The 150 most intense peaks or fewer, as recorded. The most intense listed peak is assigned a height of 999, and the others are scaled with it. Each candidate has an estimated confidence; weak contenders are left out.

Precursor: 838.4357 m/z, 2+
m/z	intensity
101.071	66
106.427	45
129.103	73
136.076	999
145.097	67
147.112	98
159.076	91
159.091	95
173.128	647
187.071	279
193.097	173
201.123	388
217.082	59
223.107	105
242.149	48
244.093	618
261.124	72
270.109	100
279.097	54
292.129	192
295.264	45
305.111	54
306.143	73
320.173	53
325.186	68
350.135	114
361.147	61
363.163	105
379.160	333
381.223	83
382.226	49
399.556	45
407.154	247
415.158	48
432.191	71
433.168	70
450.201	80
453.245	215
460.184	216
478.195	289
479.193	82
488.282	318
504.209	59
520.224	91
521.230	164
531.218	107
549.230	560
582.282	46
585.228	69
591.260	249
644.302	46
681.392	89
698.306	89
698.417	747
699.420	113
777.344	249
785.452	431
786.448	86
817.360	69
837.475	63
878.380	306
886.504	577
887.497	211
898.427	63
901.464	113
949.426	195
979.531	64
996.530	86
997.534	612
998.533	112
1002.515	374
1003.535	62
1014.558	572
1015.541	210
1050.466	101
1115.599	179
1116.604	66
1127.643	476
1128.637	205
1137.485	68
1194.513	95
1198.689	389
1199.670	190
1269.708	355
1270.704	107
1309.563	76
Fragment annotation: 147.112 [y1+], 488.282 [y4+], 698.417 [y6+], 785.452 [y7+], 886.504 [y8+], 1014.558 [y9+], 1127.643 [y10+], 1198.689 [y11+], 1269.708 [y12+], 187.071 [b2+], 244.093 [b3+], 407.154 [b4+], 478.195 [b5+], 549.230 [b6+], 129.103 [y1-H2O+], 681.392 [y6-NH3+], 997.534 [y9-NH3+], 460.184 [b5-H2O+], 531.218 [b6-H2O+], 644.302 [b7-H2O+], 159.076 [a2+], 379.160 [a4+], 450.201 [a5+], 242.149 [internal-IQ], 292.129 [internal-AGY], 306.143 [internal-YAA], 325.186 [internal-PIN], 363.163 [internal-AGYA], 453.245 [internal-PINQ], 101.071 [imm. Q], 136.076 [imm. Y], 699.420 [y6+ isotope], 998.533 [y9-NH3+ isotope], 1128.637 [y10+ isotope], 1270.704 [y12+ isotope]
Putative peptide: DAGYAAIQTSPINQVK - 0.99
Elemental formula: C73H118N20O25 | Explained intensity: 61% | Cleavages seen: 11 of 15 | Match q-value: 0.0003

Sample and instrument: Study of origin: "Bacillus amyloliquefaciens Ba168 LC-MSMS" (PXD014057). Taxonomy: Bacillus amyloliquefaciens. Culture supernatant proteins precipitated with ammonium sulfate, FASP digestion with trypsin, C18 desalting; nanoLC-MS/MS on C18 (60 min gradient) with Q Exactive, positive mode, data-dependent top10 HCD. Sample details: strain: Ba168 (CGMCC 6462); material: culture supernatant proteins; medium: inorganic nitrogen medium (glucose, ammonium sulfate); time: 72 h; extract: ammonium sulfate precipitate, tryptic digest. Proteolysis: trypsin. Run on Q Exactive.